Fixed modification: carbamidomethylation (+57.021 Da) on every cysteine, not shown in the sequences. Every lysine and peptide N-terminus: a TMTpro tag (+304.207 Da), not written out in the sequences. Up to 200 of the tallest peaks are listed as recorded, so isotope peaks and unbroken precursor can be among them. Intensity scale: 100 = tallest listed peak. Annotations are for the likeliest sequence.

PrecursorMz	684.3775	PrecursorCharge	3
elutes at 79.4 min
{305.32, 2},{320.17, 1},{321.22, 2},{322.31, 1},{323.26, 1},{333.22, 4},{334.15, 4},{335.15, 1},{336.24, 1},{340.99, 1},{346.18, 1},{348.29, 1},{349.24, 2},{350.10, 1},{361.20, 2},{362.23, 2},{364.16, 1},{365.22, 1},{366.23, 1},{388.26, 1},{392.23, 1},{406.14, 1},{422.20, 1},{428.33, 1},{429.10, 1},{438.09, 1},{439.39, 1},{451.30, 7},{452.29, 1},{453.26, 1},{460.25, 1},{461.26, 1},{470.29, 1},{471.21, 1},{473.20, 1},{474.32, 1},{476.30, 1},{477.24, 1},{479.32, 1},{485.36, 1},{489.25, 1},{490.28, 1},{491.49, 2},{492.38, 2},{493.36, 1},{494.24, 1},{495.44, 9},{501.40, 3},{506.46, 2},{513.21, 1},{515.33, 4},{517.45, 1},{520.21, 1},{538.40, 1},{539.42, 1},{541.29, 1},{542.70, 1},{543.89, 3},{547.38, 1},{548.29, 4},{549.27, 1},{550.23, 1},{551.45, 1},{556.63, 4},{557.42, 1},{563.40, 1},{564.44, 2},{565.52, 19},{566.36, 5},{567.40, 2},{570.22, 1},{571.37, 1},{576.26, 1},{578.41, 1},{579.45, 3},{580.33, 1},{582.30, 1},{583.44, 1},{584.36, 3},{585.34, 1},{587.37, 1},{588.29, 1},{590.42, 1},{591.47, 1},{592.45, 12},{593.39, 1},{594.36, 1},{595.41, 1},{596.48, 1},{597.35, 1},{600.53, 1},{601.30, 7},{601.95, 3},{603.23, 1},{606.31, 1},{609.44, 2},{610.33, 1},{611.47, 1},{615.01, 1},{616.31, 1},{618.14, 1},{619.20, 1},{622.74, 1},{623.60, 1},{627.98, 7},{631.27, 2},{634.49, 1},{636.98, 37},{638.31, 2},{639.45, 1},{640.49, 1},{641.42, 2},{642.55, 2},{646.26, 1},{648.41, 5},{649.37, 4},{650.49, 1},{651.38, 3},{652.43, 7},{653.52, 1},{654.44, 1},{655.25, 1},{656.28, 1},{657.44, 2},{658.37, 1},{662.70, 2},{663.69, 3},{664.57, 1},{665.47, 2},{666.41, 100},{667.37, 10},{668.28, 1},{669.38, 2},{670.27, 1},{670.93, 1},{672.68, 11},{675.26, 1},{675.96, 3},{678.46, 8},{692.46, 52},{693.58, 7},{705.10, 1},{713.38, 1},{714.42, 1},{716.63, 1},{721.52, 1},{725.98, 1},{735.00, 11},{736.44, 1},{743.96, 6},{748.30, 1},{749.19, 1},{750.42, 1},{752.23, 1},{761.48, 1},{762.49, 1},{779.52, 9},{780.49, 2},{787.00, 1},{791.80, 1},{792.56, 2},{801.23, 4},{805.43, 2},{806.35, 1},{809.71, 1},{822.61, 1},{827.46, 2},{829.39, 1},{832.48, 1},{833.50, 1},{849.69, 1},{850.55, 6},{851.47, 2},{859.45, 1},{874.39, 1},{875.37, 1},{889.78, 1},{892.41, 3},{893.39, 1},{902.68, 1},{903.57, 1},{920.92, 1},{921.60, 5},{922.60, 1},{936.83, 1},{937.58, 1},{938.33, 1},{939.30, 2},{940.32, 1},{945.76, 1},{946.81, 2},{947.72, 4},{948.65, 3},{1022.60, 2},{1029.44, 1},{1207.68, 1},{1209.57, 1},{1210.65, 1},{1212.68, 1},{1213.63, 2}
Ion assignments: y_1 451.30, y_1 isotope 452.29, b_6^2+ 515.33, b_2 548.29, b_2 isotope 549.27, y_2 565.52, y_2 isotope 566.36, b_8-H2O^2+ 592.45, b_8^2+ 601.30, b_9^2+ 636.98, y_3-H2O 648.41, y_3 666.41, y_3 isotope 667.37, b_11-H2O^2+ 735.00, y_4 779.52, y_4 isotope 780.49, b_4 805.43, b_4 isotope 806.35, y_5 850.55, y_5 isotope 851.47, b_5 892.41, b_5 isotope 893.39, y_6 921.60, y_6 isotope 922.60, y_7 1022.60
Matches:
- NEWASHTAALTNK (confidence 99%)
Calculated monoisotopic mass: 2050.1093 Da | Error: +0.7 ppm | Explained intensity: 44% | Bonds covered: 10 of 12 | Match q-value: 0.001 | Protein match: Spindle assembly abnormal protein 6 homolog (SASS6, Q6UVJ0) | Observed mass: 2050.111 Da | Residues whose order the peaks leave open: N1-E2, W3-A4

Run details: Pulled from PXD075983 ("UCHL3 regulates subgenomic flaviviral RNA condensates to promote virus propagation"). Taxonomy: Homo sapiens. Sample details: strain: HEK293; material: streptavidin pulldown of cell lysate; extract: biotinylated proteins (BASU proximity labelling, streptavidin enrichment); mixed conditions: ZIKV sfRNA-BoxB or control RNA motif, Zika virus or mock infection. Digestion was done with trypsin. These are CID spectra acquired on Q Exactive HF. Low-resolution MS/MS; allow 0.5 m/z on fragment masses.